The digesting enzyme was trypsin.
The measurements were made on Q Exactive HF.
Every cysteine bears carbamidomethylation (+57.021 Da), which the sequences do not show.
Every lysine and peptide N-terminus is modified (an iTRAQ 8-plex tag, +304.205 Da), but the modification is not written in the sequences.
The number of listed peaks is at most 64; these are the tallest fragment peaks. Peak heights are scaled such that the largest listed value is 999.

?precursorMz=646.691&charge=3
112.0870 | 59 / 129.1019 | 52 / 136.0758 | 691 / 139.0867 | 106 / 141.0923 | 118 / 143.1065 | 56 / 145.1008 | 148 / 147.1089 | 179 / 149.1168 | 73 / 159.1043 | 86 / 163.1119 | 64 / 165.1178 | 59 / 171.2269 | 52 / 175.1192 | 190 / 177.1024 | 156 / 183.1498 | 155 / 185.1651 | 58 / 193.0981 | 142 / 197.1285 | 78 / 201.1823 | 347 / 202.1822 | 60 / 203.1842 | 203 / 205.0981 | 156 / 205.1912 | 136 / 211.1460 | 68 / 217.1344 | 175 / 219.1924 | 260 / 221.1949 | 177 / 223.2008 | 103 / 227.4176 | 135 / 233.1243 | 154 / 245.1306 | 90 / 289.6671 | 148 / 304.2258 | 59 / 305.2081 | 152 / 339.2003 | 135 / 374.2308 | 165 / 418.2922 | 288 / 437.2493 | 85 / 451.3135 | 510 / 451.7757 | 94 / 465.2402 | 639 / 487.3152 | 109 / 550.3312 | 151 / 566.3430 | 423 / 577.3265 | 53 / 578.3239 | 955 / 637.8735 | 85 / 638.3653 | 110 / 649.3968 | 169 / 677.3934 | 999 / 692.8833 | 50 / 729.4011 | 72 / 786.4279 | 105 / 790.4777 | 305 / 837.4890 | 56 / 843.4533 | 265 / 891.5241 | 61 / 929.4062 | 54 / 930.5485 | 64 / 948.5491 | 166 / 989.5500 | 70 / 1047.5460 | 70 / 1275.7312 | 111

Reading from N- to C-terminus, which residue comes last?
K = lysine.

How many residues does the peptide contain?
Residue count: 12.

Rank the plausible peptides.
  CLVLTGFGGYDK (prob. 99%)

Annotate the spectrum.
{"136.0758": "immonium Y", "177.1024": "internal-GF-CO", "205.0981": "internal-GF", "437.2493": "a1", "451.3135": "y1", "465.2402": "b1", "550.3312": "a2", "566.3430": "y2", "578.3239": "b2", "649.3968": "a3", "677.3934": "b3", "729.4011": "y3", "786.4279": "y4", "790.4777": "b4", "843.4533": "y5", "891.5241": "b5", "930.5485": "b6-H2O", "948.5491": "b6", "1047.5460": "y7"}